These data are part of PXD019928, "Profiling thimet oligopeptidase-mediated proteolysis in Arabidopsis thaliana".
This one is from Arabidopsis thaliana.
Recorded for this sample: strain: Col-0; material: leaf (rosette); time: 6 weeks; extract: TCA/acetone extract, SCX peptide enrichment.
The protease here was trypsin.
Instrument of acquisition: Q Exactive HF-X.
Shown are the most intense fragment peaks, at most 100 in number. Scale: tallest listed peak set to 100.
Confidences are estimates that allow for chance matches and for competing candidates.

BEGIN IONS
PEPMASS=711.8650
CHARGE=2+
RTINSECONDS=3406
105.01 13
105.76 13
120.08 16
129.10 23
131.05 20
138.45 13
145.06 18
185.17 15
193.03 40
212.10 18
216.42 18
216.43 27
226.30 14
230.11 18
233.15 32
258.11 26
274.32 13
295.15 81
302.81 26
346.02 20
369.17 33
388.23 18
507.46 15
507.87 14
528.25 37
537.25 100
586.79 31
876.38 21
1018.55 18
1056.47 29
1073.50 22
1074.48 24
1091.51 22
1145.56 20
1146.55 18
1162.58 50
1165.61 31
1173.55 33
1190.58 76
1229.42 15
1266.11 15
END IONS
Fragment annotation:
ion	m/z
y2 +IT	233.15
y10	1018.55
y11 +F	1165.61
b2 +QE	258.11
b10	1091.51
b11 +V	1190.58
b8-NH3	876.38
b10-H2O	1073.50
b10-NH3	1074.48
b10-H2O 2+	537.25
b11-NH3	1173.55
b11-H2O 2+	586.79
a2	230.11
a11	1162.58
F immonium	120.08
Shortlist:
- QEFTGRSSPTVIT - 0.75
- something else - 0.25
Measured neutral mass: 1421.715 Da